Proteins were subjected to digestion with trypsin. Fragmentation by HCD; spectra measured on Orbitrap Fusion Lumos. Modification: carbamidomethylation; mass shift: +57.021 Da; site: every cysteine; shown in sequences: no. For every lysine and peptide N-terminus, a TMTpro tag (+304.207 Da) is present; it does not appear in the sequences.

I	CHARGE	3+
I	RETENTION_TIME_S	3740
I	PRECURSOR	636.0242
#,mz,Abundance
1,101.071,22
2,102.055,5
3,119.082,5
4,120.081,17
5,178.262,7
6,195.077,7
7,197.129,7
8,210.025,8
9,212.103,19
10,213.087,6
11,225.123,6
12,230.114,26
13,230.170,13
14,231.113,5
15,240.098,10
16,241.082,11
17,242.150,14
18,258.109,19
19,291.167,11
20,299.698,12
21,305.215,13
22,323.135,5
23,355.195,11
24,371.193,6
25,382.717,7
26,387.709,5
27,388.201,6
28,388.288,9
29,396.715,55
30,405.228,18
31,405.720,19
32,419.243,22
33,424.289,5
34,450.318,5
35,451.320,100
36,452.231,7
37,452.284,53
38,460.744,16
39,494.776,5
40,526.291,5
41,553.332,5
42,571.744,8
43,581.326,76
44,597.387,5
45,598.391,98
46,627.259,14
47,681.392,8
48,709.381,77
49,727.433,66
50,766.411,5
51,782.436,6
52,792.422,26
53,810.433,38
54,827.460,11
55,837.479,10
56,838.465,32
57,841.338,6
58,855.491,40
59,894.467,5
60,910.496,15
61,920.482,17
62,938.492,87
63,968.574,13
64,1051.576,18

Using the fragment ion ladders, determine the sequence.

The precursor appears at m/z 636.0242 with charge 3+; its neutral mass is 1905.051 Da.

The y series is read from the C-terminus and starts from water plus a proton (19.018):
y1 451.320: +432.302 = K(+304.21)
y2 598.391: +147.071 = F
y3 727.433: +129.042 = E
y4 855.491: +128.058 = Q
y5 968.574: +113.083 = L/I
Delta (MH+ - last y): 937.48 = a stretch that the mass alone does not identify

b series | from N-terminus | start H+ (1.007):
b1 452.284: +451.277 = F with the terminal +304.21
b2 581.326: +129.042 = E
b3 709.381: +128.055 = Q
b4 810.433: +101.052 = T
b5 938.492: +128.059 = Q
b6 1051.576: +113.084 = L/I

Calculated mass 1905.049 Da; matched peptide FEQTQIQEFK. The mass differences alone cannot distinguish L from I.

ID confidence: 0.99
Marked peaks:
m/z 101.071: imm Q
m/z 102.055: imm E
m/z 120.081: imm F
m/z 212.103: internal-QT-H2O
m/z 230.114: internal-QT
m/z 240.098: internal-EQ-H2O
m/z 242.150: internal-QI
m/z 258.109: internal-EQ
m/z 299.698: y_2++
m/z 305.215: whole tag
m/z 371.193: internal-IQE
m/z 419.243: y_4-H2O++
m/z 424.289: a_1
m/z 451.320: y_1
m/z 452.284: b_1
m/z 553.332: a_2
m/z 581.326: b_2
m/z 598.391: y_2
m/z 681.392: a_3
m/z 709.381: b_3
m/z 727.433: y_3
m/z 782.436: a_4
m/z 792.422: b_4-H2O
m/z 810.433: b_4
m/z 837.479: y_4-H2O
m/z 838.465: y_4-NH3
m/z 855.491: y_4
m/z 910.496: a_5
m/z 920.482: b_5-H2O
m/z 938.492: b_5
m/z 968.574: y_5
m/z 1051.576: b_6